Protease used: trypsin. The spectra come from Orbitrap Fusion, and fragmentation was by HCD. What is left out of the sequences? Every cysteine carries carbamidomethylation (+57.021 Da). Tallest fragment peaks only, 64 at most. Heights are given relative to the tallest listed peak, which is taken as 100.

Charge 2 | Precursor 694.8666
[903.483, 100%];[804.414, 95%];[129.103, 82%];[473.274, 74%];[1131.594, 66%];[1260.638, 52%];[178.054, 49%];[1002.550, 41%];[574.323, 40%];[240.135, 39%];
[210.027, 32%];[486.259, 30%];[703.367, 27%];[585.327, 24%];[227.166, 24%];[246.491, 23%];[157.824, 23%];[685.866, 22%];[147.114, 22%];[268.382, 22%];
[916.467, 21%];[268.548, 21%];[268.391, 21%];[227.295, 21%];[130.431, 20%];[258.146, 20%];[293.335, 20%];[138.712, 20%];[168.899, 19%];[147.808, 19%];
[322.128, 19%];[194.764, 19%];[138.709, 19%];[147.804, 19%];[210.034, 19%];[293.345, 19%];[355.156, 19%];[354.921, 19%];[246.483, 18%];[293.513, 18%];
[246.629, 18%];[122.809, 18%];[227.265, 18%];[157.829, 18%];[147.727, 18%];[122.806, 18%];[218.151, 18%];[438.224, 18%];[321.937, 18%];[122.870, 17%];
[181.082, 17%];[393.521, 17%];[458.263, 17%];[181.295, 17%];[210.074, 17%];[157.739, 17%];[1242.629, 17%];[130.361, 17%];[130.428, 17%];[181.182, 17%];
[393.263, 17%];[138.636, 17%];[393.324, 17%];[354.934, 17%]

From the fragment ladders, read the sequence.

The precursor, m/z 694.8666 with charge state 2+, has neutral mass 1387.719 Da.

y-ion series, C-terminus onward, starting at 19.018 (water plus a proton):
y1 147.114: +128.096 = K
y2 218.151: +71.037 = A
y ion 473.274: +255.123 = an unresolved gap
y ion 574.323: +101.049 = T
y ion 703.367: +129.044 = E
y ion 804.414: +101.047 = T
y ion 903.483: +99.069 = V
y ion 1002.550: +99.067 = V
y ion 1131.594: +129.044 = E
y ion 1260.638: +129.044 = E
Mass difference, last y ion to MH+: 128.09 = K

b ions in order from the N-terminus, measured from a proton (1.007):
b2 258.146: +257.139 = perhaps E + K, or R + T (order unknown)
b4 486.259: +228.113 = perhaps D + L/I, or E + V, or M + P (order unknown)
b5 585.327: +99.068 = V
b ion 916.467: +331.140 = an unresolved gap
b ion 1242.629: +326.162 = an unresolved gap
Delta mass, final b ion to full peptide (MH+ minus water): 128.09 = K

Reading, N- to C-terminus: KEEVVTET[gap 255.123]AK (unresolved stretches are given as masses).

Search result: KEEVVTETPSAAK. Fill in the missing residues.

- PSA: calculated 255.122, observed 255.123
Its calculated mass is 1387.719 Da, and the precursor gives 1387.719.

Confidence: 0.99
Fragment ions:
129.103 y1-H2O
147.114 y1
218.151 y2
240.135 b2-H2O
258.146 b2
458.263 a4
473.274 y5
486.259 b4
574.323 y6
585.327 b5
685.866 precursor-H2O++
703.367 y7
804.414 y8
903.483 y9
916.467 b8
1002.550 y10
1131.594 y11
1242.629 b12
1260.638 y12